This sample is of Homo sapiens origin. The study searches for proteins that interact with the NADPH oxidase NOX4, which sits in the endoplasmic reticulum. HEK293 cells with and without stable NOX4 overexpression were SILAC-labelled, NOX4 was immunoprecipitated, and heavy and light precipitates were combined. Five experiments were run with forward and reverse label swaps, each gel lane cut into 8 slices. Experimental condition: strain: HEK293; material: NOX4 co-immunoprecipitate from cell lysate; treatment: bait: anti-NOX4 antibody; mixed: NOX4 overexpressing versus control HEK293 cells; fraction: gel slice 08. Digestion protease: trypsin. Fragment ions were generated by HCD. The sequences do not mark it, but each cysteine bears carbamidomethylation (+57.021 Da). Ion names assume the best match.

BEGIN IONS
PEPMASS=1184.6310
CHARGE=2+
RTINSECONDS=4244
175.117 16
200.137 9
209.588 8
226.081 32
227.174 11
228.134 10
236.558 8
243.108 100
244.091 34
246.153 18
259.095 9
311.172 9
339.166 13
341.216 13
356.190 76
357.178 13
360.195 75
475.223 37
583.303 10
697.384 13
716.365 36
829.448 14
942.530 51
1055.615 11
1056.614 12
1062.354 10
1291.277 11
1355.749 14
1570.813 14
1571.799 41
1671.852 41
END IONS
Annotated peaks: y1 = 175.117 | int. LN-CO = 200.137 | b2-NH3 = 226.081 | int. IL = 227.174 | int. LN = 228.134 | b2 = 243.108 | y2 = 246.153 | b3-NH3 = 339.166 | int. ILN = 341.216 | b3 = 356.190 | y3 = 360.195 | y4 = 475.223 | y6 = 716.365 | y7 = 829.448 | y8 = 942.530 | y9 = 1055.615 | y9 isotope = 1056.614 | y14 = 1570.813 | y15 = 1671.852
Sequence: NQILNLTTDNANILLQIDNAR at M+1
Probability correct: 85%
Other possibilities: NQILN[+0.9840]LTTDNANILLQIDNAR (confidence 5%)
Molecular formula: C100H171N31O35; Monoisotopic mass: 2366.2554 Da; Intensity explained: 77%; Protein: Keratin, type I cytoskeletal 10 (KRT10, P13645); Location: 208-228; Neutral mass: 2367.247 Da (M+1 peak); Residues the ladder does not order: N1-Q2, L4-L6, T8-N12, Q16-I17